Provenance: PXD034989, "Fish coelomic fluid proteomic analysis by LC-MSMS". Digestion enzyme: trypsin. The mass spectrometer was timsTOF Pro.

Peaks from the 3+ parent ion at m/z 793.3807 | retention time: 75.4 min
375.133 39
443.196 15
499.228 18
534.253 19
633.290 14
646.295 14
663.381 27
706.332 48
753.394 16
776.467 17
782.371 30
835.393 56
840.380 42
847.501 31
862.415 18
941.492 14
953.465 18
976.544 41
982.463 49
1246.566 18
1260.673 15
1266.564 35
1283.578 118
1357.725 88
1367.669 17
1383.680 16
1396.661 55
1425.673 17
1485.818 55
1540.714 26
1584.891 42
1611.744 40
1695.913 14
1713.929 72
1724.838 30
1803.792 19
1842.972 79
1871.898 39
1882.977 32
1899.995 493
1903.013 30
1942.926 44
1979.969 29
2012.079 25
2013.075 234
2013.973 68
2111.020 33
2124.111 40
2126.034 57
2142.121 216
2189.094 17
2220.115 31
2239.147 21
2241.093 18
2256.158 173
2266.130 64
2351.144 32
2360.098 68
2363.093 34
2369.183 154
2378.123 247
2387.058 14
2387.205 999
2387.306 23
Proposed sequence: DHFVFHGINTDLFQC(+57.02)GTELK
Conf.: 0.90
Modifications: carbamidomethylation on C15; Chemical formula: C107H156N28O32S; Calculated monoisotopic mass: 2377.1161 Da; Explained intensity: 17%; Cleavages seen: 9 of 19; Observed mass: 2377.120 Da; Order taken from the database: D1-H2, F3-V4, H6-G7, T10-D11, Q14-K20
Peak assignments: 499.228 = b4, 534.253 = b9++, 633.290 = b11-H2O++, 646.295 = b5, 835.393 = y7, 840.380 = b7, 953.465 = b8, 982.463 = y8, 1266.564 = b11-NH3, 1283.578 = b11, 1396.661 = b12, 1425.673 = y12, 2126.034 = y18, 2378.123 = p